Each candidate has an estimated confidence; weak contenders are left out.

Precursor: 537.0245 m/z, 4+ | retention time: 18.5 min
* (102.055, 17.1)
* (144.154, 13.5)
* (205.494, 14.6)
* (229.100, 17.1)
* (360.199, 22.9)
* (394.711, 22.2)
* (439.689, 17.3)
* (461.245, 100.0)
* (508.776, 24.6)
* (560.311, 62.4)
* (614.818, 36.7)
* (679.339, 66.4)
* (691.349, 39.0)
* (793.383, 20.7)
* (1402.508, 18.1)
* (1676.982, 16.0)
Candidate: GRPYTEKIAPDEPMVTGQR [probable, 90%]
PTMs: none; Elemental formula: C92H149N27O30S; Theoretical neutral mass: 2144.0684 Da; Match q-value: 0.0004; Source protein: V-type ATP synthase alpha chain (atpA, A0A4P9CF48); Residues: 197-215; Protein's organism: Eubacterium maltosivorans; Observed mass: 2144.069 Da; Residues the ladder does not order: G1-A9, P10-D11, G17-R19
Ion assignments: 360.199 y3, 461.245 y4, 560.311 y5, 691.349 y6, 394.711 y7^2, 508.776 b9^2, 614.818 b11^2, 679.339 b12^2, 793.383 b14^2, 229.100 internal PM, 102.055 Imm-E

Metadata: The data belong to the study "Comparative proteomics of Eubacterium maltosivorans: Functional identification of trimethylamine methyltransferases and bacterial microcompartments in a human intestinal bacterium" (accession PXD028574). Organism of origin: Eubacterium maltosivorans. Conditions of this sample: material: cells; medium: basal medium with 2.5 g/L peptone and 2.5 g/L yeast extract; treatment: betaine; dose: 20 mM; time: late exponential phase. Peptides were generated by digestion with trypsin. Setup: Orbitrap Exploris 480, HCD.